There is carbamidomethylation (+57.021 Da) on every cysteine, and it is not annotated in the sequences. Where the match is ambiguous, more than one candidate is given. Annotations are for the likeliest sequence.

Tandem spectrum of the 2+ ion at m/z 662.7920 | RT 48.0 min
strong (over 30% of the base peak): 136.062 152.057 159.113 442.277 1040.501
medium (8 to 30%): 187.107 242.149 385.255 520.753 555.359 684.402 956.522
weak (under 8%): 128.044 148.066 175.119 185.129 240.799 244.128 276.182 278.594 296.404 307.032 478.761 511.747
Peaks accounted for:
y10-H3PO4: 1040.501
a2: 159.113
y4: 442.277
y5: 555.359
y6: 684.402
y10-H3PO4++: 520.753
b2: 187.107
y3: 385.255
y1: 175.119
b3: 244.128
Best candidate: SVGS[+79.9663]DDELGPIR
Probability correct: 99%
Formula: C51H86N15O24P; Theoretical neutral mass: 1323.5708 Da; Explained intensity: 68%; Bonds covered: 7 of 11; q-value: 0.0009; Protein match: Rho GTPase-activating protein 35 (ARHGAP35, Q9NRY4); Position in protein: 1176-1187; Taxon: Homo sapiens; Measured neutral mass: 1323.569 Da; Residues the ladder does not order: S1-V2, S4-D6, P10-I11

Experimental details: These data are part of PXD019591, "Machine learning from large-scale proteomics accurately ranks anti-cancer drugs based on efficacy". Derived from Homo sapiens. The sample: material: cancer cell line. Digestion enzyme: trypsin. The measurements were made on Q Exactive Plus.